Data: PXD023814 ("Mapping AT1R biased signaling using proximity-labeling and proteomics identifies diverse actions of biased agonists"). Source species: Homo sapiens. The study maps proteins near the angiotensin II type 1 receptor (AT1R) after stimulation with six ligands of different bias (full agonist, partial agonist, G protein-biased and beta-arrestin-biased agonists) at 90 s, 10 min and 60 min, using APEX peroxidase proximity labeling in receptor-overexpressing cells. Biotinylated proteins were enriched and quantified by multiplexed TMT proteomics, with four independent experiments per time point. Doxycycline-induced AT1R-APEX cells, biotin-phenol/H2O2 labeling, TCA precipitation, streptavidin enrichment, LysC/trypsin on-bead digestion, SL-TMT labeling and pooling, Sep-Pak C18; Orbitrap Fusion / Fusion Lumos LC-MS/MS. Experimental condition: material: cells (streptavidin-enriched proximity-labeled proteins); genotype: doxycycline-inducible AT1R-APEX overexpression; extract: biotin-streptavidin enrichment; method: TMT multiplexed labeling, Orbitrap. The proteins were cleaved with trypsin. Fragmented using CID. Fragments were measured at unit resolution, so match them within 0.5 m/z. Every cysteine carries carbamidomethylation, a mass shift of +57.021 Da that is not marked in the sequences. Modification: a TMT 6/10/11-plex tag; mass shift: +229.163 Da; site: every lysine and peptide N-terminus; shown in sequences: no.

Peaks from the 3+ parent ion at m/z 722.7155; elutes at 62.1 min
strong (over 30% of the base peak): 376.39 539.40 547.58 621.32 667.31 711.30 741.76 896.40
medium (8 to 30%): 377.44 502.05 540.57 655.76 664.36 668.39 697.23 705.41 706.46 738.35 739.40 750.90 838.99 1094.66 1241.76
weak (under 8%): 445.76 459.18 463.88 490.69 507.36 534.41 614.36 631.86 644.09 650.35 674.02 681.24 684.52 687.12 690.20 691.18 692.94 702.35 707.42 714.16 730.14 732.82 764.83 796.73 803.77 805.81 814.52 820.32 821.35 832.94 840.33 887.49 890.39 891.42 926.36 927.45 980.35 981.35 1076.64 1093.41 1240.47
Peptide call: QYADICLFSTAQYK (99%)
Formula: C93[13C]8H154N20[15N]2O28S
Theoretical neutral mass: 2165.1233 Da
Mass error: +0.6 ppm
Matched intensity: 44%
Bonds covered: 9 of 13
From protein: Beta-arrestin-2 (ARRB2, P32121)
Species: Homo sapiens
Residues whose order the peaks leave open: Q1-I5
Peak annotations:
mz,ion
896.40,b13^2
539.40,y2
376.39,y1
667.31,y3
547.58,b7^2
664.36,b9^2
668.39,y3 13C
540.57,y2 13C
738.35,y4
655.76,b9-H2O^2 or b9-NH3^2
377.44,y1 13C
739.40,y4 13C
1093.41,b7
820.32,b5
926.36,y6
980.35,b6
650.35,y3-NH3
1240.47,b8
981.35,b6 13C
674.02,y9^2